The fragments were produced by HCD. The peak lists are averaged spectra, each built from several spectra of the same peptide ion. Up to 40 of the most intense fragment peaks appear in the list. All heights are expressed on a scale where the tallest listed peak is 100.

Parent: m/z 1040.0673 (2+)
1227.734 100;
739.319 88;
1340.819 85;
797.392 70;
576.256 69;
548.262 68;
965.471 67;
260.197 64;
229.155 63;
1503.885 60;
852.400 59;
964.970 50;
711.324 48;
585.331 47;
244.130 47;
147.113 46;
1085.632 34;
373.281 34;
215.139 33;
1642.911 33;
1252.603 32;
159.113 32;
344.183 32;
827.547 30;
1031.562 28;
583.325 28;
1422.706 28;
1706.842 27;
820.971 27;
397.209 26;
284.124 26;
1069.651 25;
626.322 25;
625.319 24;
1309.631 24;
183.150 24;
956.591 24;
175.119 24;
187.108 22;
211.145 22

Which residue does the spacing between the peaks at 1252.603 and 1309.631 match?
gap=57.028; residue=glycine (G); residue mass=57.021

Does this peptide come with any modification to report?
None.

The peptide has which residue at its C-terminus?
Residue: lysine (K).

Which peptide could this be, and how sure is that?
SFFGHYLGTLEGLNGLILK
Conf.: firm

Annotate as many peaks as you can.
147.113 (y1+), 215.139 (int TL), 260.197 (y2+), 344.183 (int TLE), 373.281 (y3+), 548.262 (a5+), 576.256 (b5+), 711.324 (a6+), 739.319 (b6+), 797.392 (b15++), 820.971 (y15++), 827.547 (y8+), 852.400 (b7+), 956.591 (y9+), 1031.562 (parent-NH3++), 1069.651 (y10+), 1227.734 (y12+), 1252.603 (b11+), 1309.631 (b12+), 1340.819 (y13+), 1422.706 (b13+), 1503.885 (y14+), 1706.842 (b16+)

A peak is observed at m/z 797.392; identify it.
m/z 797.392 is assigned as b15++, that is, the first 15 residues (SFFGHYLGTLEGLNG), charge 2+.